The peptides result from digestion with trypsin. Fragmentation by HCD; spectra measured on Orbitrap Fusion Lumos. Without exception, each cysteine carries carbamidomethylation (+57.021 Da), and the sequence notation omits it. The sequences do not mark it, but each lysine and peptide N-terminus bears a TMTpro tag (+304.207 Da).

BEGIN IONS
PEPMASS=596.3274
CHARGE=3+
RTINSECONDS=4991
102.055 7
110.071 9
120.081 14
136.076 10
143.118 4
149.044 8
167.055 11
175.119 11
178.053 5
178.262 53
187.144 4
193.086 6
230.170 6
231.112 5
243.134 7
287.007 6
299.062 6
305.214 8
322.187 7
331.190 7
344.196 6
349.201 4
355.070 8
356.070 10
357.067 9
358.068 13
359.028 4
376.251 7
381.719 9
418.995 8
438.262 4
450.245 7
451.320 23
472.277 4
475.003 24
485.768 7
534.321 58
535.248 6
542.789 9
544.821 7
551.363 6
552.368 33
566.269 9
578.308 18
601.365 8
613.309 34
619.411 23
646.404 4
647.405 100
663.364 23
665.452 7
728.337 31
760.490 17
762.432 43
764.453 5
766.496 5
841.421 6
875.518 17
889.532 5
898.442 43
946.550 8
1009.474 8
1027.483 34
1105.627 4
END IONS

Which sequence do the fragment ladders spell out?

Precursor (3+) at m/z 596.3274: neutral mass 1785.960 Da.

The y series is read from the C-terminus and starts from water plus a proton (19.018):
y1 175.119: +156.101 = R
y2 322.187: +147.068 = F
y3 450.245: +128.058 = Q
y4 613.309: +163.064 = Y
y5 728.337: +115.028 = D
y6 841.421: +113.084 = L/I
y7 898.442: +57.021 = G
y8 1027.483: +129.041 = E
Gap between the last y ion and the whole peptide (MH+): 759.48 = unidentified residues

b series from the N-terminal end, starting value H+ (1.007):
b1 376.251: +375.244 = A with the terminal +304.21
b3 534.321: +158.070 = a mass that would fit A + S, or G + T
b4 647.405: +113.084 = L/I
b5 760.490: +113.085 = L/I
b6 889.532: +129.042 = E
b7 946.550: +57.018 = G

Result: A{158.070}LLEGLDYQFR, incomplete where a mass is shown. L = Leu or Ile.

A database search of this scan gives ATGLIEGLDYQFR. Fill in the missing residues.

Gap 158.070 -> TG (158.069)
Peptide mass: 1785.959 Da (calculated).

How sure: near certain
Annotation: {"102.055": "immonium E", "120.081": "immonium F", "136.076": "immonium Y", "175.119": "y1", "243.134": "internal-IE", "305.214": "intact tag", "322.187": "y2", "376.251": "b1", "450.245": "y3", "534.321": "b3", "613.309": "y4", "619.411": "a4", "647.405": "b4", "728.337": "y5", "760.490": "b5", "841.421": "y6", "889.532": "b6", "898.442": "y7", "946.550": "b7", "1009.474": "y8-H2O", "1027.483": "y8"}
Probably mixed in: EASAVLFTITK/3 at m/z 596.70, with y1 451.320, y2 552.368, b4 663.364, y3 665.452, b5 762.432, y4 766.496, b6 875.518